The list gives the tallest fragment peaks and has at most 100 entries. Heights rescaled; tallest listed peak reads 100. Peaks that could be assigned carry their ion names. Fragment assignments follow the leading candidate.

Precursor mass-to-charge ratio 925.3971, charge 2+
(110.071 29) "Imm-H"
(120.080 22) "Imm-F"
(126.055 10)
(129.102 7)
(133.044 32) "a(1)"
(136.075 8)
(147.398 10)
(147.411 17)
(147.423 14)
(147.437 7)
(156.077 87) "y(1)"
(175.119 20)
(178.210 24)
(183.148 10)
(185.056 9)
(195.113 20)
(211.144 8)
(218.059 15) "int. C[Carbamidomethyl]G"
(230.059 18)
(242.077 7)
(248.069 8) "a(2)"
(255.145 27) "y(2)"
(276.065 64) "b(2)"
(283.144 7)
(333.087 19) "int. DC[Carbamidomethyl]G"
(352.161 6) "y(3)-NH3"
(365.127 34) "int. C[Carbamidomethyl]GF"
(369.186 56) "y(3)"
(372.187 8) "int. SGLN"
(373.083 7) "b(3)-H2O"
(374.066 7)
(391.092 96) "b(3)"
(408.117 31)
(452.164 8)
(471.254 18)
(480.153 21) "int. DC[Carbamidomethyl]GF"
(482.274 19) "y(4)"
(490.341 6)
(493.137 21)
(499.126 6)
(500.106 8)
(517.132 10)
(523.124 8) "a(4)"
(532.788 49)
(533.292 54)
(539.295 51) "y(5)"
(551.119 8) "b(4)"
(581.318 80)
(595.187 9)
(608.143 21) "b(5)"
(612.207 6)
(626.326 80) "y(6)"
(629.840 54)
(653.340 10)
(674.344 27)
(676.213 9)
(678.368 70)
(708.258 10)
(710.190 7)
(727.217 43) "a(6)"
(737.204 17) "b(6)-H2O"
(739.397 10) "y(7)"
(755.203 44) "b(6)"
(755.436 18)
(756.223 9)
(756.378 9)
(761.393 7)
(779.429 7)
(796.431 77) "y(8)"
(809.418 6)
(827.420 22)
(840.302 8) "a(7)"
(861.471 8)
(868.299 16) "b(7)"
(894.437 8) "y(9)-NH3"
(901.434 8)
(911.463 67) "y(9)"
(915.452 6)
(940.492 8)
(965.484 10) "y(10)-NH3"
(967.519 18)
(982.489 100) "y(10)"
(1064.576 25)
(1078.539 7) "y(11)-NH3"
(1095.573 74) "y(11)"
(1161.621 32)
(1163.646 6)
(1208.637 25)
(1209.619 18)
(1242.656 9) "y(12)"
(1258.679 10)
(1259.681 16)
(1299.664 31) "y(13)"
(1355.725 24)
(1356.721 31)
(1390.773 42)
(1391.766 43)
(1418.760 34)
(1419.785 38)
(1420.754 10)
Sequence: C[Carbamidomethyl]DDC[Carbamidomethyl]GFLADGLSGLNVH (confidence 99%)
PTMs: carbamidomethylation on C1 and carbamidomethylation on C4
Formula: C76H116N22O28S2
Calculated mass: 1848.7771 Da
Mass error: +1.4 ppm
Explained intensity: 51%
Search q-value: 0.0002
Measured neutral mass: 1848.780 Da

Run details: The sample: run type: standard; material: synthetic tryptic peptide pool. The mass spectrometer used was Orbitrap Fusion ETD, with HCD as the fragmentation method. Material: synthetic peptides.